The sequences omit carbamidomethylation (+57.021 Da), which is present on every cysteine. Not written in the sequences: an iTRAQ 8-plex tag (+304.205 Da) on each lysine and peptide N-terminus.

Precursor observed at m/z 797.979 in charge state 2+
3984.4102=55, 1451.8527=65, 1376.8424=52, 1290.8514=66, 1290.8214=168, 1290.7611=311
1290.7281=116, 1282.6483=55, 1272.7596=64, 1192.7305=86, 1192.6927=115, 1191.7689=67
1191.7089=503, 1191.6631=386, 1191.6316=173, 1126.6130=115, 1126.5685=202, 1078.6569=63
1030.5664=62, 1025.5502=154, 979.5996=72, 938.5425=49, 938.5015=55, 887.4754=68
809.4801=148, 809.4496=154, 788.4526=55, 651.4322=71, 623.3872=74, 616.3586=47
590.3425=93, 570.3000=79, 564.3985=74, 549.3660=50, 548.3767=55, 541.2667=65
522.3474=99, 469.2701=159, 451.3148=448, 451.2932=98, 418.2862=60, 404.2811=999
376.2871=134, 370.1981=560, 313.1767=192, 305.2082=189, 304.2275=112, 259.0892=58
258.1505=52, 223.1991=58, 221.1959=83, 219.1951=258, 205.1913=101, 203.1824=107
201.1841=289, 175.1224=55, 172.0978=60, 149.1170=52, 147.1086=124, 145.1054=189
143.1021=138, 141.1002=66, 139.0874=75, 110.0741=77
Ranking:
1. VPDSLQSLK | 0.98
Modifications: only the fixed ones
Elemental formula: C57[13C]14H123N17[15N]2O21
Monoisotopic mass: 1593.9551 Da
Matched intensity: 26%
Backbone bonds with an ion: 5 of 8
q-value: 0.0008
Neutral mass: 1593.943 Da
Residues whose order the peaks leave open: P2-D3, S4-Q6
Peak labels: a1+ 376.29, b1+ 404.28, y1+ 451.31, y2+ 564.40, b3+ 616.36, y3+ 651.43, y6+ 979.60, y8+ 1191.71

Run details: The sample comes from Arachis hypogaea. Experimental condition: run type: fraction series; material: shell; extract: high-pH reversed-phase peptide fraction; itraq channels: mixed treatment conditions. The protease here was trypsin. These spectra were measured on TripleTOF 5600.